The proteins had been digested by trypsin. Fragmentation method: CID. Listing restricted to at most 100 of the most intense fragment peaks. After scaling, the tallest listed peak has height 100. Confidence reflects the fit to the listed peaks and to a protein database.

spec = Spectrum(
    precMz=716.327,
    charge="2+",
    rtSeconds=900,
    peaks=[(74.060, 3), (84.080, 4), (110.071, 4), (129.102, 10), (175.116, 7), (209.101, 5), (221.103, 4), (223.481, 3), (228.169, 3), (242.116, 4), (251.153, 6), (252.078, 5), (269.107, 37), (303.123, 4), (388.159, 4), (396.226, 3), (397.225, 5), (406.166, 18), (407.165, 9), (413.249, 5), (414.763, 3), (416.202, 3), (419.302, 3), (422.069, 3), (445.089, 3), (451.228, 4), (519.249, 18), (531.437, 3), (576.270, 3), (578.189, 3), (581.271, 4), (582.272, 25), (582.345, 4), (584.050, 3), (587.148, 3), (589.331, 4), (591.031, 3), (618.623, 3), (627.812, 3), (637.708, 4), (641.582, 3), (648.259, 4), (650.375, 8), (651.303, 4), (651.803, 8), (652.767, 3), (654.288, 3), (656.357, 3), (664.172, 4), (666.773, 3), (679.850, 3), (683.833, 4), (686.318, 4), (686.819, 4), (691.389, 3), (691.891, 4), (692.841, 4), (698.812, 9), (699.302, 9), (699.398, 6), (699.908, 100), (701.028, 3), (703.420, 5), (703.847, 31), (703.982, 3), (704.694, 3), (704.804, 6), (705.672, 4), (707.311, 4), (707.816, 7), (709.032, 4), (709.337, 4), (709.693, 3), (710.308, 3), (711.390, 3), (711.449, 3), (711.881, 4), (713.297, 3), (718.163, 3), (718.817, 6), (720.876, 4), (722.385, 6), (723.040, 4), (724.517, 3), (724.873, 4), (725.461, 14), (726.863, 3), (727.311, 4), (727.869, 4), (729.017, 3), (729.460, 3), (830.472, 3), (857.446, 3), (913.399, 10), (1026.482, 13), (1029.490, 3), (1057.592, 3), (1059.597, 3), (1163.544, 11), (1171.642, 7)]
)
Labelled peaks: H immonium = 110.07 | y1 = 175.12 | b2 = 269.11 | b3-H2O = 388.16 | b3 = 406.17 | b4 = 519.25 | b5 = 576.27 | y10++ = 582.27 | precursor-H2O++ = 707.31 | precursor-NH3++ = 707.82 | y8 = 913.40 | y9 = 1026.48 | y10 = 1163.54
Candidate peptides:
* MHHIGCQLCFSR (about even)
Neutral mass: 1430.639 Da